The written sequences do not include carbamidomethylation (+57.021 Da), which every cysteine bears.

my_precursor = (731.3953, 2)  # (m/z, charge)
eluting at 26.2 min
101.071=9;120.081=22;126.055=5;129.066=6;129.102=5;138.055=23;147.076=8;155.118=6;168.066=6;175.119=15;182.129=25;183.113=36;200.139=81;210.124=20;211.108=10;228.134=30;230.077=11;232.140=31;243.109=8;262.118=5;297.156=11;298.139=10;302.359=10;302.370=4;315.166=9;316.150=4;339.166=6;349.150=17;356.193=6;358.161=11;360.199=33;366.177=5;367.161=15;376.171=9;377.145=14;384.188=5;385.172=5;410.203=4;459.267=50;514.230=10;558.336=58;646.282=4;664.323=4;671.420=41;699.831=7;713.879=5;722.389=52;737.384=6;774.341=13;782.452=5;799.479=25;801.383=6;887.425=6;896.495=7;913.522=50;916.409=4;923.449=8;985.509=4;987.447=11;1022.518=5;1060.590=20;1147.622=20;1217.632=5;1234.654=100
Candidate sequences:
1. QVSSFNQIVVQGR (prob. 99%)
Mods: none
Formula: C63H104N20O20
Precursor error: +1.7 ppm
Matched intensity: 74%
Bonds covered: 11 of 12
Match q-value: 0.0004
Explained peaks: 101.071 a1; 120.081 imm(F); 175.119 y1; 200.139 a2; 210.124 b2-H2O; 211.108 b2-NH3; 228.134 b2; 232.140 y2; 243.109 internal NQ; 262.118 internal FN; 297.156 b3-H2O; 298.139 b3-NH3; 315.166 b3; 349.150 internal SFN; 356.193 internal NQI; 360.199 y3; 384.188 b4-H2O; 385.172 b4-NH3; 459.267 y4; 558.336 y5; 646.282 b6-NH3; 671.420 y6; 722.389 prec-H2O^2; 774.341 b7-NH3; 782.452 y7-NH3; 799.479 y7; 887.425 b8-NH3; 896.495 y8-NH3; 913.522 y8; 985.509 b9-H2O; 1060.590 y9; 1147.622 y10; 1217.632 y11-NH3; 1234.654 y11

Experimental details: Taxonomy: Legionella pneumophila. Enzyme used for proteolysis: trypsin. Mass spectrometer: Q Exactive. Fragmentation method: HCD.